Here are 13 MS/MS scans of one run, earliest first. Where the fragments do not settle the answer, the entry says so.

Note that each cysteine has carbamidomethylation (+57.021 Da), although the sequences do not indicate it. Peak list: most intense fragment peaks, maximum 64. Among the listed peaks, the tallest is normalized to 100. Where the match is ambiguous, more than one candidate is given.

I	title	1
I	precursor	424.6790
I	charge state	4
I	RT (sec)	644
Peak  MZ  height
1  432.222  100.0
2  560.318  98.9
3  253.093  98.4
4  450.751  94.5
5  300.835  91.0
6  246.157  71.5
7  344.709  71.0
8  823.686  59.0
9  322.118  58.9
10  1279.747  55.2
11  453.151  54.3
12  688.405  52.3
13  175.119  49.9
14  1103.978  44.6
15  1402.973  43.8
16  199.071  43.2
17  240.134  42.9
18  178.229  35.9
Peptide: DHS[Phospho]MEDPDKKGEAR via the M+1 peak (99%)
Matched intensity: 72%; Bonds covered: 7 of 13; From protein: (E3-independent) E2 ubiquitin-conjugating enzyme UBE2O (Ube2o, Q6ZPJ3); Location: 404-417; Observed mass: 1694.687 Da (M+1 peak); Order taken from the database: D1-H2, S3-D6, P7-D8, G11-E12
Fragment matches: 175.12 (y1), 246.16 (y2), 432.22 (y4), 560.32 (y5), 688.41 (y6), 344.71 (y6^2+), 450.75 (y8^2+), 300.84 (y8^3+), 253.09 (b2), 322.12 (b3-H3PO4), 453.15 (b4-H3PO4)

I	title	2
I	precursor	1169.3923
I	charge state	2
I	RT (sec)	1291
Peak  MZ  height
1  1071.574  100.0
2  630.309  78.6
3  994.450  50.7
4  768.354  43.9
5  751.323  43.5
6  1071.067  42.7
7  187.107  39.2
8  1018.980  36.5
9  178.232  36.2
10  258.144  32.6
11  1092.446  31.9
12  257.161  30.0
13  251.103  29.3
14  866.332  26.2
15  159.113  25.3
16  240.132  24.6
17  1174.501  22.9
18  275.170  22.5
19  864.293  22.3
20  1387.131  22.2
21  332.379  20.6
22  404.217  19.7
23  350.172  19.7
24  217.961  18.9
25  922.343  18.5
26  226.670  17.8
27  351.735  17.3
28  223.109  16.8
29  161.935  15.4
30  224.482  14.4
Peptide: SVYSGQDDES[Phospho]PES[Phospho]S[Phospho]PEEQK (75%); else SVYS[Phospho]GQDDES[Phospho]PESS[Phospho]PEEQK (10%)
The fragments leave the site open.
From protein: Ankyrin-2 (Ank2, Q8C8R3); Location: 3217-3235; Observed mass: 2336.770 Da
Fragment matches (top candidate): 275.17 (y2), 404.22 (y3), 630.31 (y5), 187.11 (b2), 350.17 (b3), 257.16 (y2-H2O), 258.14 (y2-NH3), 866.33 (y7-H3PO4), 159.11 (a2)

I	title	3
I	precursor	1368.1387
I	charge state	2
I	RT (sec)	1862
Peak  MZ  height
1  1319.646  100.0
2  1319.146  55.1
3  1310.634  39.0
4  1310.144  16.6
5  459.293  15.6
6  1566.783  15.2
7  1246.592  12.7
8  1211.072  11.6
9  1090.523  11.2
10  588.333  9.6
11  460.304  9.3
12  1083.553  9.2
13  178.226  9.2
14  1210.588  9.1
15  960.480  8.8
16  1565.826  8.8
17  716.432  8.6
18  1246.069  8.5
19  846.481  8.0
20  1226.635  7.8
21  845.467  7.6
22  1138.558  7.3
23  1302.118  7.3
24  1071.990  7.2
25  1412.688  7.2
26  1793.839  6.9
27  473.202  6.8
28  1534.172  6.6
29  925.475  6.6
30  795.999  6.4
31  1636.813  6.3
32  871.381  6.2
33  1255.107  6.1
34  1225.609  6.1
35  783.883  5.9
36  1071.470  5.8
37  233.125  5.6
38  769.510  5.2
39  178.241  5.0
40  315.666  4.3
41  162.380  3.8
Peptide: GSAQESLDTIS[Phospho]PKNQHDEKELQAK via the M+2 peak (40%); else GSAQES[Phospho]LDTISPKN[Deamidated]QHDEKELQAK via the M+1 peak (25%); else GSAQESLDT[Phospho]ISPKNQHDEKELQAK via the M+2 peak (15%); else GSAQES[Phospho]LDTISPKNQHDEKELQAK via the M+2 peak (10%)
From protein: Microtubule-associated protein 2 (Map2, P20357); Location: 598-621; Observed mass: 2734.263 Da (M+2 peak)
Fragment matches (top candidate): 459.29 (y4), 588.33 (y5), 716.43 (y6), 845.47 (y7), 1225.61 (y10), 473.20 (b5), 1210.59 (y21-H3PO4^2+), 871.38 (b9-H2O)

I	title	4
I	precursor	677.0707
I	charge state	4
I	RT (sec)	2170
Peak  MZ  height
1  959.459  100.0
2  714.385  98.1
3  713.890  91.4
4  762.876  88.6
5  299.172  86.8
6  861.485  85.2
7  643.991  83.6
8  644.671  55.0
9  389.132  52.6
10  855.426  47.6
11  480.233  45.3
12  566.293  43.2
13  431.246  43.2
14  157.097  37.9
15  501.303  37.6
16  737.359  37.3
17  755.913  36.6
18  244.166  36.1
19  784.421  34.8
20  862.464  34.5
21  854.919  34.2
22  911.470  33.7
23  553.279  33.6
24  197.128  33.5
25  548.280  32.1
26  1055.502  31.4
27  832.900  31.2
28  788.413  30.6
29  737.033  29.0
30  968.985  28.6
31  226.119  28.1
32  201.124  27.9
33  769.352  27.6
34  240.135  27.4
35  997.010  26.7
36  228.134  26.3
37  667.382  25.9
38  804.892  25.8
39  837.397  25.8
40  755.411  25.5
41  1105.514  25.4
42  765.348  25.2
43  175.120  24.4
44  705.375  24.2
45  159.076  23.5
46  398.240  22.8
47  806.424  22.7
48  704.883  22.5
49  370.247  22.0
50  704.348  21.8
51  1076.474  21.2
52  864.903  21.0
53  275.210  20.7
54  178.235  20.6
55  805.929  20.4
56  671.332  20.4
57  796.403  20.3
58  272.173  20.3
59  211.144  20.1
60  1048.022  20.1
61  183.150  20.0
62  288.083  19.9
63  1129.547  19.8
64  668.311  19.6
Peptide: AAVGVTGNDITT[Phospho]PPNKEPPPS[Phospho]PEKK via the M+1 peak (75%); else AAVGVTGNDIT[Phospho]TPPNKEPPPS[Phospho]PEKK via the M+1 peak (15%)
The fragments leave the site open.
From protein: Microtubule-associated protein 4 (Map4, P27546); Location: 647-671; Observed mass: 2704.254 Da (M+1 peak)
Fragment matches (top candidate): 275.21 (y2), 501.30 (y4), 765.35 (y6), 959.46 (y8), 480.23 (y8^2+), 762.88 (y13^2+), 299.17 (b4), 398.24 (b5), 667.38 (y6-H3PO4), 861.49 (y8-H3PO4), 431.25 (y8-H3PO4^2+), 713.89 (y13-H3PO4^2+), 854.92 (y15-H3PO4^2+), 864.90 (b17-NH3^2+), 370.25 (a5), 228.13 (internal AVG), 566.29 (internal PPNKE), 714.39 (y13-H3PO4^2+ iso1), 855.43 (y15-H3PO4^2+ iso1)

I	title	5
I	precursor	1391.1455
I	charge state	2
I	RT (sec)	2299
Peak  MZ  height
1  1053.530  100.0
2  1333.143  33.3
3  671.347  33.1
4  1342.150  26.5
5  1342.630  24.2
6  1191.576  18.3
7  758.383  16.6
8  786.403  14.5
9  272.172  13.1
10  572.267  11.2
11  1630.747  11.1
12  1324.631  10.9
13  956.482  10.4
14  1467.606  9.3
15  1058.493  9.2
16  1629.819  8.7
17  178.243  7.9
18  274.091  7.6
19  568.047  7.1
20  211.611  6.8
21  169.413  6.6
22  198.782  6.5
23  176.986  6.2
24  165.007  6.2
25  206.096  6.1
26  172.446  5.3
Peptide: KQAEDTISNASSQLSS[Phospho]PPTSPQSSPR via the M+1 peak (60%); else KQAEDTISNAS[Phospho]SQLSSPPTSPQSSPR via the M+1 peak (10%); else KQAEDTISNASS[Phospho]QLSSPPTSPQSSPR via the M+1 peak (5%); else KQAEDTIS[Phospho]NASSQLSSPPTSPQSSPR via the M+1 peak (5%)
The fragments leave the site open.
From protein: Rap guanine nucleotide exchange factor 2 (Rapgef2, Q8CHG7); Location: 1100-1125; Observed mass: 2780.276 Da (M+1 peak)
Fragment matches (top candidate): 272.17 (y2), 671.35 (y6), 758.38 (y7), 956.48 (y9), 1053.53 (y10), 572.27 (b5), 786.40 (b7), 1342.63 (b13-H2O)

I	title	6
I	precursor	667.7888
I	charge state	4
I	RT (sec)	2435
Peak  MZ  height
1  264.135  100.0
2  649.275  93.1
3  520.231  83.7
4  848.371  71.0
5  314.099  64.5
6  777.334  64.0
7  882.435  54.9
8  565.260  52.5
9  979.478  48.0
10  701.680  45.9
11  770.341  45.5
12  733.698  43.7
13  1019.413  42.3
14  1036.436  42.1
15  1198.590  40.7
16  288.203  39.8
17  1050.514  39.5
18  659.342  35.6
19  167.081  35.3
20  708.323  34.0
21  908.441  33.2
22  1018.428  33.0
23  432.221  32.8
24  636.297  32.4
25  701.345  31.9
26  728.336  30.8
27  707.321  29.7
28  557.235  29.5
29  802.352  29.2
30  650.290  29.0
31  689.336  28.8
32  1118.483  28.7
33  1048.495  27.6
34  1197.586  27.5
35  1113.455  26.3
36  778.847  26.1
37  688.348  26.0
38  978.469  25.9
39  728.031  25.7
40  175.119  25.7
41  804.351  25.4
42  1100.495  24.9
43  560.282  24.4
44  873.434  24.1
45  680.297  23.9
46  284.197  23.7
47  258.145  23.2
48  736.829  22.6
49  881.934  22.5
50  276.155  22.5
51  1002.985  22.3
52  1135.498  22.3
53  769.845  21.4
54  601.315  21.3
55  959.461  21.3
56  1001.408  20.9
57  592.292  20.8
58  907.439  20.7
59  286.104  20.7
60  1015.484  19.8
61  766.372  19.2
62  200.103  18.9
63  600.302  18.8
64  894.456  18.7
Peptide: VEEHS[Phospho]PLERDSLMPSDEASESSR via the M+1 peak (65%)
Observed mass: 2667.126 Da (M+1 peak)
Fragment matches: 175.12 (y1), 565.26 (y5), 636.30 (y6), 1001.41 (b8), 680.30 (b11^2+), 736.83 (b12^2+), 802.35 (b13^2+)

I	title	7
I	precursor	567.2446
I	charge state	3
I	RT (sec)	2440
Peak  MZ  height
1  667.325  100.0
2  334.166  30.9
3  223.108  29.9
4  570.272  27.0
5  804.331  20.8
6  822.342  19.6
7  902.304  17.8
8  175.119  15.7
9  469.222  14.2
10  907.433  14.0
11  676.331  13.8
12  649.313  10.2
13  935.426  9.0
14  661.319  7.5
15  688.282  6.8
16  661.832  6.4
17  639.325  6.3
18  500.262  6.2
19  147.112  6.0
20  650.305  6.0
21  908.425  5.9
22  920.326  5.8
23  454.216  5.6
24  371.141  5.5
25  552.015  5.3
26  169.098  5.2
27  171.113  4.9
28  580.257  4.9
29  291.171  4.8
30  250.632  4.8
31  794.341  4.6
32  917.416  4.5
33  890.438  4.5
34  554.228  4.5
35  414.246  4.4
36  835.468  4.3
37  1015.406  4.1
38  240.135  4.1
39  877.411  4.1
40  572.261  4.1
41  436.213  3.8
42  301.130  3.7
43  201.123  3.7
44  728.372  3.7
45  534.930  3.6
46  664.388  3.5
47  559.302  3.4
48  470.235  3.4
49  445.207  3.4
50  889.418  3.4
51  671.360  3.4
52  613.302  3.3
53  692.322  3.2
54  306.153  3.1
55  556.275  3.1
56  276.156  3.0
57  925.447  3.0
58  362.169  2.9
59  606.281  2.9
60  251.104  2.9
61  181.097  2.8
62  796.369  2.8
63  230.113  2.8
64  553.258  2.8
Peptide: SYSSRN[Deamidated]GS[Phospho]IPTYMR (60%)
Observed mass: 1698.712 Da
Fragment matches: 175.12 (y1), 469.22 (y3), 570.27 (y4), 667.33 (y5), 334.17 (y5^2+), 251.10 (b2), 920.33 (b8), 649.31 (y5-H2O), 650.31 (y5-NH3), 676.33 (y12-H3PO4^2+), 822.34 (b8-H3PO4), 902.30 (b8-H2O), 935.43 (b9-H3PO4), 1015.41 (b9-H2O), 223.11 (a2), 362.17 (internal PTY)

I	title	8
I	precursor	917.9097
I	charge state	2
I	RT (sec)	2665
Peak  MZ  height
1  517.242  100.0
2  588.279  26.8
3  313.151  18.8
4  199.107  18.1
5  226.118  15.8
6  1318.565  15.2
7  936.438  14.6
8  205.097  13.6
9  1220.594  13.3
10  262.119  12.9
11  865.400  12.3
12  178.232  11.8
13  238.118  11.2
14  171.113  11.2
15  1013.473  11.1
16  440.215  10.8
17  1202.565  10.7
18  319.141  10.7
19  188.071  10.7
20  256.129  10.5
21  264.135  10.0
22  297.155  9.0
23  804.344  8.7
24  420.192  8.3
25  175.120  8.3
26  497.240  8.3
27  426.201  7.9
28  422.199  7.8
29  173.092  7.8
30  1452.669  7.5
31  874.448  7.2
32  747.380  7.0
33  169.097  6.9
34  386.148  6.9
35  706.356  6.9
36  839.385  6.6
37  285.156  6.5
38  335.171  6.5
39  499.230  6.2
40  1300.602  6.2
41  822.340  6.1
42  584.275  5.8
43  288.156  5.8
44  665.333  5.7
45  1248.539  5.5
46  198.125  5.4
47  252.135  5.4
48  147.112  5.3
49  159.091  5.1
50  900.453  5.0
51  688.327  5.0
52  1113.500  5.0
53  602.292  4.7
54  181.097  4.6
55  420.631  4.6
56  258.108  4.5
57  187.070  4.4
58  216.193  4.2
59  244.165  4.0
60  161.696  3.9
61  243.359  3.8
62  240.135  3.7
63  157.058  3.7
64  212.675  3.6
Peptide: KSS[Phospho]PPASSPQAEAPTGGW (40%); else KS[Phospho]SPPASSPQAEAPTGGW (25%); else KSSPPASS[Phospho]PQAEAPTGGW (15%); else KSSPPAS[Phospho]SPQAEAPTGGW (5%)
The fragments leave the site open.
From protein: G protein-coupled receptor kinase (GRK6, O70296); Location: 571-588; Observed mass: 1833.805 Da
Fragment matches (top candidate): 205.10 (y1), 262.12 (y2), 319.14 (y3), 420.19 (y4), 517.24 (y5), 588.28 (y6), 1013.47 (y10), 1452.67 (y15), 822.34 (b8), 1318.57 (b13), 499.23 (y5-H2O), 198.13 (b2-H2O), 199.11 (b2-NH3), 285.16 (b3-H3PO4), 1220.59 (b13-H3PO4), 169.10 (internal PA), 226.12 (internal PQ), 238.12 (internal PAS-H2O), 256.13 (internal PAS), 297.16 (internal PQA), 313.15 (internal SPQ), 426.20 (internal PQAE), 440.22 (internal PPASS), 159.09 (immonium W)

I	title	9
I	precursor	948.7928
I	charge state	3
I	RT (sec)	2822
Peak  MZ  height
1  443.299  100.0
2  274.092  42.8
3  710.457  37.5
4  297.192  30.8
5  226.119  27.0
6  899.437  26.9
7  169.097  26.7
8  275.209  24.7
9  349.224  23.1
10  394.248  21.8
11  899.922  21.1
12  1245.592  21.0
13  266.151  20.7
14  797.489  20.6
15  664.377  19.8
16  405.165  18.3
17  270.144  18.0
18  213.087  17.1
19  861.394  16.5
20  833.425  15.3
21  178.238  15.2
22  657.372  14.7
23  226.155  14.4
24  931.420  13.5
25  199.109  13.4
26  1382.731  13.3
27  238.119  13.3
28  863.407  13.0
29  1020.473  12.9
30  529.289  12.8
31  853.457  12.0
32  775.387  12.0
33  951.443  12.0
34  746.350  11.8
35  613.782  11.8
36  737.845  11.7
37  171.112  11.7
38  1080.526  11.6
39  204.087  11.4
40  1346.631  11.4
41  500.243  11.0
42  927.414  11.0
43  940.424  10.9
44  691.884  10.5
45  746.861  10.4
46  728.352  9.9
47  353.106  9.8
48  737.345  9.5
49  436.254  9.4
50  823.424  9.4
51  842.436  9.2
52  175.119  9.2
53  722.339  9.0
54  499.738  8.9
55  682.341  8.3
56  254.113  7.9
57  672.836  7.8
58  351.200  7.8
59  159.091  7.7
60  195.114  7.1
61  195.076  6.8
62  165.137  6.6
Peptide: KPPAPPS[Phospho]PVQSQS[Phospho]PSTNWSPAVPAKK via the M+1 peak (70%); else KPPAPPS[Phospho]PVQS[Phospho]QSPSTNWSPAVPAKK via the M+1 peak (10%); else KPPAPPSPVQS[Phospho]QS[Phospho]PSTNWSPAVPAKK via the M+1 peak (5%)
The fragments leave the site open.
From protein: Serine/arginine repetitive matrix protein 1 (Srrm1, Q52KI8); Location: 804-829; Observed mass: 2843.357 Da (M+1 peak)
Fragment matches (top candidate): 275.21 (y2), 443.30 (y4), 710.46 (y7), 797.49 (y8), 1382.73 (y13), 691.88 (y13^2+), 775.39 (y14^2+), 226.16 (b2), 394.25 (b4), 657.37 (b7-H3PO4), 737.35 (b7-H2O), 266.15 (internal PPA), 297.19 (internal PAK), 436.25 (internal PAVPA), 159.09 (immonium W)

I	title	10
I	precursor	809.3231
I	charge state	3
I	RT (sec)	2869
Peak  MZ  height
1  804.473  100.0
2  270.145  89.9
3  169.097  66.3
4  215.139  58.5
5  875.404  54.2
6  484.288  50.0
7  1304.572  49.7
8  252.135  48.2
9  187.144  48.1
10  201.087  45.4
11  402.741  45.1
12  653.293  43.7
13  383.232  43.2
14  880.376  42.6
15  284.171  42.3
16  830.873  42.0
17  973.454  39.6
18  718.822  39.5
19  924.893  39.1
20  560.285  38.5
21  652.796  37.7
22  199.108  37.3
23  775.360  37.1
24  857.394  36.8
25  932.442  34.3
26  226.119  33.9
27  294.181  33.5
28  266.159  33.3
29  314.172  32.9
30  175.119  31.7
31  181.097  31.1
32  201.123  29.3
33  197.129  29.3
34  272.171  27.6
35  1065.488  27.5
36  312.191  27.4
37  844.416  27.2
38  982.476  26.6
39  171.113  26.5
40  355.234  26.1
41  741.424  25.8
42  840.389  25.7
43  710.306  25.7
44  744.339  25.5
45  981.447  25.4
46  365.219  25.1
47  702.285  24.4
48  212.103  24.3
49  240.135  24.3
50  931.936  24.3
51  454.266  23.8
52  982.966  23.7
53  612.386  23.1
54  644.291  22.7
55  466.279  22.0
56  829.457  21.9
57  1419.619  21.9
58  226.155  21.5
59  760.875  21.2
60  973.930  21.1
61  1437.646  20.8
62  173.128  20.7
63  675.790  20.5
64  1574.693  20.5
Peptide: APTLAELDS[Phospho]S[Phospho]DS[Phospho]EEEKSLHK (85%)
Precursor error: +4.1 ppm; Matched intensity: 30%; Bonds covered: 8 of 19; From protein: Protein spire homolog 1 (Spire1, Q52KF3); Location: 297-316; Observed mass: 2424.947 Da; Order taken from the database: A1-P2, E6-E14, S17-L18, H19-K20
Fragment matches: 284.17 (y2), 484.29 (y4), 612.39 (y5), 741.42 (y6), 169.10 (b2), 270.15 (b3), 383.23 (b4), 454.27 (b5), 266.16 (y2-H2O), 466.28 (y4-H2O), 982.48 (y8-NH3), 675.79 (y11-H3PO4^2+), 252.14 (b3-H2O), 365.22 (b4-H2O), 355.23 (a4), 294.18 (internal PTL-H2O), 312.19 (internal PTL), 314.17 (internal LAE)

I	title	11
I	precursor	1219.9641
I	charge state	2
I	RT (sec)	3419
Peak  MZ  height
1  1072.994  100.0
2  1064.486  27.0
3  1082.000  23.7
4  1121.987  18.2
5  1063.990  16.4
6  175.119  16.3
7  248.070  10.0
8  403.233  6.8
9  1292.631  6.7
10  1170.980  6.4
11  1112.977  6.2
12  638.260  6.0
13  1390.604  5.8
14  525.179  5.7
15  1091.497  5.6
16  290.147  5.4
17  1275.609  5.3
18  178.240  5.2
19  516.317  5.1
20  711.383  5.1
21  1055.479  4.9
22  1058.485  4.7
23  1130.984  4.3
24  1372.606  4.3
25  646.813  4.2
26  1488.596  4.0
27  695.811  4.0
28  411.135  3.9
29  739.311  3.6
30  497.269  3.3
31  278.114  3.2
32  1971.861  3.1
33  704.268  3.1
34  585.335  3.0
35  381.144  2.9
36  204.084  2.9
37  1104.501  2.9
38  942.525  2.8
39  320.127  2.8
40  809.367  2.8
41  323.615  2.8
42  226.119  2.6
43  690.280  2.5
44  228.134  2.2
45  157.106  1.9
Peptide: SCYNLTNPS[Phospho]DSGRGS[Phospho]S[Phospho]LLDR (50%); else SCYNLTNPSDS[Phospho]GRGS[Phospho]S[Phospho]LLDR (20%); else SCYNLTNPS[Phospho]DS[Phospho]GRGSS[Phospho]LLDR (20%); else SCYNLTNPS[Phospho]DS[Phospho]GRGS[Phospho]SLLDR (5%)
The fragments leave the site open.
From protein: Tetratricopeptide repeat protein 7B (Ttc7b, E9Q6P5); Location: 615-634; Observed mass: 2437.914 Da
Fragment matches (top candidate): 175.12 (y1), 290.15 (y2), 403.23 (y3), 516.32 (y4), 248.07 (b2), 411.14 (b3), 525.18 (b4), 638.26 (b5), 739.31 (b6), 585.34 (y5-H3PO4), 809.37 (y7-H3PO4), 1488.60 (y13-H3PO4), 1170.98 (prec-H3PO4^2+)

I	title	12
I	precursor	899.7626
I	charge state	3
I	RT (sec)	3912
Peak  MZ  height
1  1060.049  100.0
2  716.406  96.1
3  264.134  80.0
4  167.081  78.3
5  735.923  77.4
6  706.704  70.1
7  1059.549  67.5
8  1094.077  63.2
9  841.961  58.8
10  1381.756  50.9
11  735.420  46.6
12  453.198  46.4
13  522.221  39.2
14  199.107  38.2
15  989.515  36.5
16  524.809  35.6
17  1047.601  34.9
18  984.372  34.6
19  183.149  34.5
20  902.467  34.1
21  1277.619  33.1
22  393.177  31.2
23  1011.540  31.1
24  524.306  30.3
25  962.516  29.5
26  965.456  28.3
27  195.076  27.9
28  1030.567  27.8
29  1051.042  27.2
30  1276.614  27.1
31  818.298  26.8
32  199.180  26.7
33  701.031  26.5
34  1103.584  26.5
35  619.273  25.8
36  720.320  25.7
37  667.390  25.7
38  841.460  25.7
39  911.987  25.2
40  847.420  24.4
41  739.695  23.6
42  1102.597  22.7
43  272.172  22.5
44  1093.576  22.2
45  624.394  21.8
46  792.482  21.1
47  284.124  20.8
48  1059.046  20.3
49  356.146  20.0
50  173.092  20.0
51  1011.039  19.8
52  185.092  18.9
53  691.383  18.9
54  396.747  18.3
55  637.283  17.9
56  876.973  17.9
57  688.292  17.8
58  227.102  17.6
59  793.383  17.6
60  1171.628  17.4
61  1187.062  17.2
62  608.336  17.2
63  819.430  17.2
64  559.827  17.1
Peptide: LINSELGS[Phospho]PSRADPLSADYQPETR via the M+1 peak (30%); else LINS[Phospho]ELGSPSRADPLSADYQPETR via the M+1 peak (10%); else LINSELGSPS[Phospho]RADPLSADYQPETR via the M+1 peak (10%)
The fragments leave the site open.
Observed mass: 2696.266 Da (M+1 peak)
Fragment matches (top candidate): 793.38 (y6), 1276.61 (y11), 199.18 (a2), 1277.62 (y11 iso1)

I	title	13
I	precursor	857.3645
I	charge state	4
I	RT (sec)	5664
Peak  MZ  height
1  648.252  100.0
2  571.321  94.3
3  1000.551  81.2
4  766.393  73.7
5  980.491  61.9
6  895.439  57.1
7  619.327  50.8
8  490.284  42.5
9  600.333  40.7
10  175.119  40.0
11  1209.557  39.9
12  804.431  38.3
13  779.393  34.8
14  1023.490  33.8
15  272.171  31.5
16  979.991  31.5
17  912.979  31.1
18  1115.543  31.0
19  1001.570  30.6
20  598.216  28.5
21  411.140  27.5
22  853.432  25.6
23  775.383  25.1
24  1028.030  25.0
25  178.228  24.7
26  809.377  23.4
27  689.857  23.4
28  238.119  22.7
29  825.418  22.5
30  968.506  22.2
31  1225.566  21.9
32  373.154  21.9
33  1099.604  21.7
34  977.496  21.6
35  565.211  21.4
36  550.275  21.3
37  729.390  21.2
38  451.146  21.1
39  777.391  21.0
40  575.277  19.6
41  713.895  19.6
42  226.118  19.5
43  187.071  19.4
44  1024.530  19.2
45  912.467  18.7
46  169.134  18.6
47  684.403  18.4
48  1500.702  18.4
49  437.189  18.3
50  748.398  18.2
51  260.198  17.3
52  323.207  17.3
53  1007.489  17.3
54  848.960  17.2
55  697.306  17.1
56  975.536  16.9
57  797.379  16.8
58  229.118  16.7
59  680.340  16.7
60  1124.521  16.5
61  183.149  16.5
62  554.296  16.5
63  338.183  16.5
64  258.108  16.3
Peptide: SRS[Phospho]PGT[Phospho]PAGEGSGS[Phospho]PPKWQIGEQEFEALMR (50%); else S[Phospho]RSPGT[Phospho]PAGEGSGS[Phospho]PPKWQIGEQEFEALMR (15%); else SRS[Phospho]PGT[Phospho]PAGEGS[Phospho]GSPPKWQIGEQEFEALMR (10%)
The fragments leave the site open.
Observed mass: 3425.429 Da
Fragment matches (top candidate): 175.12 (y1), 490.28 (y4), 619.33 (y5), 766.39 (y6), 895.44 (y7), 1023.49 (y8), 1209.56 (y10), 979.99 (y16^2+), 411.14 (b3), 565.21 (b5), 648.25 (b6-H3PO4), 373.15 (b7-H3PO4^2+), 437.19 (b9-H3PO4^2+), 226.12 (internal PAG), 258.11 (internal AGE), 323.21 (internal PPK), 980.49 (y16^2+ iso1)

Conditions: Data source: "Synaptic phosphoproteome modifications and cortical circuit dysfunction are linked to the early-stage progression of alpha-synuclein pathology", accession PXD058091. Taxonomy: Mus musculus. Sample conditions: strain: C57; material: sensorimotor cortex homogenate; treatment: monomeric alpha-synuclein (control); time: 3 months post-injection; extract: phosphopeptide enrichment (PolyMAC). Digestion: trypsin. Precursors were fragmented using HCD; instrument: Orbitrap Fusion Lumos.